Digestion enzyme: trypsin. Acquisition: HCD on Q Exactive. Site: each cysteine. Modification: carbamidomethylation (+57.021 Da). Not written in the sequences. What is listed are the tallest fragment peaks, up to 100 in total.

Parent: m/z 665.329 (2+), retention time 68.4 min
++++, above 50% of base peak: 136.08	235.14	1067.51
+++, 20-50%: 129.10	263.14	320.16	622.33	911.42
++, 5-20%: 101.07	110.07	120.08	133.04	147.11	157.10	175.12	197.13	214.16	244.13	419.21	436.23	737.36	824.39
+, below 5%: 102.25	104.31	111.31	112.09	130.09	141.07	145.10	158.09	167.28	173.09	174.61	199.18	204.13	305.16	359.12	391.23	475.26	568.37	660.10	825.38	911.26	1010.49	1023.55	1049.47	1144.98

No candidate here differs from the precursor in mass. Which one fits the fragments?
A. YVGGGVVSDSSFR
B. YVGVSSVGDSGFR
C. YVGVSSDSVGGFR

Select C (YVGVSSDSVGGFR).

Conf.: 0.99
Annotation:
175.12  y1
436.23  y4
622.33  y6
737.36  y7
824.39  y8
911.42  y9
1010.49  y10
1067.51  y11
263.14  b2
320.16  b3
158.09  y1-17
305.16  y2-17
419.21  y4-17
235.14  a2
129.10  int(VG-28)
157.10  int(VG)
244.13  int(GVS)
112.09  immonium R-17
120.08  immonium F
136.08  immonium Y